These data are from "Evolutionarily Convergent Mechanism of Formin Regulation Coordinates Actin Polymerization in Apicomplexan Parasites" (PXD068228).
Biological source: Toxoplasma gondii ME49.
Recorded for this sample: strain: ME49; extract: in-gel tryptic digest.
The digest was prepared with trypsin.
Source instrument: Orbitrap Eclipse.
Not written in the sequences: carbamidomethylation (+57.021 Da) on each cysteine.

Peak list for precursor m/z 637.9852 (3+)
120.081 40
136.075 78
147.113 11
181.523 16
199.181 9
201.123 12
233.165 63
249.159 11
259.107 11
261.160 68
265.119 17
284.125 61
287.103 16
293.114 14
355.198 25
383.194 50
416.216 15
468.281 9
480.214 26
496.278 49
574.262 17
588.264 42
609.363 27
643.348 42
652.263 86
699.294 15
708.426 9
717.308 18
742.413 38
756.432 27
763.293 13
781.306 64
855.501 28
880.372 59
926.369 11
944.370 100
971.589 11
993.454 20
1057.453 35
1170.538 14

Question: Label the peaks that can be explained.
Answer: 944.370 (y8) | 652.263 (y6) | 136.075 (Imm-Y) | 261.160 (b2) | 781.306 (y7) | 233.165 (a2) | 284.125 (PAD internal) | 880.372 (y8-CH4SO) | 383.194 (VPAD internal) | 496.278 (PADVL internal) | 643.348 (b6) | 588.264 (y6-CH4SO) | 120.081 (Imm-F) | 742.413 (b7) | 1057.453 (y9) | 855.501 (b8) | 609.363 (PADVLI internal) | 480.214 (y4) | 993.454 (y9-CH4SO) | 717.308 (y7-CH4SO) | 265.119 (YE-CO internal) | 416.216 (y4-CH4SO) | 293.114 (YE internal) | 1170.538 (y10) | 763.293 (y7-H2O) | 147.113 (y1)

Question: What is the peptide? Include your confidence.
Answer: FLVPADVLIYEGDGM[Oxidation]EK
P(correct): 0.99
Runners-up: nothing close